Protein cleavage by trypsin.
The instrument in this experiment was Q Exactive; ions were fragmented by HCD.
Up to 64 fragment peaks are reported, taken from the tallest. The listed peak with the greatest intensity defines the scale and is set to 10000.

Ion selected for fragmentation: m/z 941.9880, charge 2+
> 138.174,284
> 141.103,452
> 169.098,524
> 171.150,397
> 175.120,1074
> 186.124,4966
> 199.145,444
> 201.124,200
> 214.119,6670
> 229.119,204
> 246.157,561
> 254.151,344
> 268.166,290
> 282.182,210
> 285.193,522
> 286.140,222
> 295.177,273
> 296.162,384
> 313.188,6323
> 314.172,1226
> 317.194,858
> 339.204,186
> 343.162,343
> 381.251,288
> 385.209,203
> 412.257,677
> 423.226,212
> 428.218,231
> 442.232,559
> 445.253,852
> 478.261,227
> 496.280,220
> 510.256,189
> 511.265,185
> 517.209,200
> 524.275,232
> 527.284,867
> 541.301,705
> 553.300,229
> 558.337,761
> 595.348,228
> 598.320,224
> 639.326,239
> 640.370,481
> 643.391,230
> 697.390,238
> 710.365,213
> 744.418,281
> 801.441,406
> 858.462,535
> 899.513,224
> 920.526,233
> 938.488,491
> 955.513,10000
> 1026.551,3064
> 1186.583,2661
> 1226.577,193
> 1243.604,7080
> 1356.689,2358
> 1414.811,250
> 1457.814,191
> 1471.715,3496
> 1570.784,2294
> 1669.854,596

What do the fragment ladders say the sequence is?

The precursor at m/z 941.9880 with charge 2+ has a neutral mass of 1881.961 Da.

y ladder from the C-terminus, baseline water + proton = 19.018:
y1 175.120: +156.102 = R
y2 246.157: +71.037 = A
y3 317.194: +71.037 = A
y4 445.253: +128.059 = Q
y5 558.337: +113.084 = L/I
y6 744.418: +186.081 = W
y7 801.441: +57.023 = G
y8 858.462: +57.021 = G
y9 955.513: +97.051 = P
y10 1026.551: +71.038 = A
y11 1186.583: +160.032 = C(+57.02)
y12 1243.604: +57.021 = G
y13 1356.689: +113.085 = L/I
y14 1471.715: +115.026 = D
y15 1570.784: +99.069 = V
y16 1669.854: +99.070 = V
Whole peptide (MH+) minus the last y ion: 213.11 = a gap consistent with G + R, or N + V

In the b series, reading runs from the N-terminus and begins at a proton (1.007):
b2 214.119: +213.112 = a gap consistent with G + R, or N + V
b3 313.188: +99.069 = V
b4 412.257: +99.069 = V
b5 527.284: +115.027 = D
b6 640.370: +113.086 = L/I
b7 697.390: +57.020 = G

Combined: [213.112]VVDLGC[Carbamidomethyl]APGGWLQAAR. These steps give only the mass of each gap. L stands for leucine or isoleucine, which have the same mass.

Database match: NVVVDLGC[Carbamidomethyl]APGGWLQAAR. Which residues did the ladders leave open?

- NV: calculated 213.111, observed 213.112
Whole peptide: calculated 1881.952 Da, measured 1881.961.

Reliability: 0.99
Peak assignments:
141.10 → int AP-CO
169.10 → int AP
171.15 → int VV-CO
175.12 → y1
186.12 → a2
199.15 → int VV
201.12 → int DL-CO
214.12 → b2
229.12 → int DL
246.16 → y2
285.19 → a3
286.14 → int DLG
295.18 → b3-H2O
296.16 → b3-NH3
313.19 → b3
314.17 → int VVD
317.19 → y3
385.21 → int VDLG
412.26 → b4
445.25 → y4
478.26 → y9²⁺
510.26 → b5-NH3
511.27 → int PGGWL
527.28 → b5
558.34 → y5
639.33 → int PGGWLQ
640.37 → b6
697.39 → b7
744.42 → y6
801.44 → y7
858.46 → y8
938.49 → y9-NH3
955.51 → y9
1026.55 → y10
1186.58 → y11
1226.58 → y12-NH3
1243.60 → y12
1356.69 → y13
1471.72 → y14
1570.78 → y15
1669.85 → y16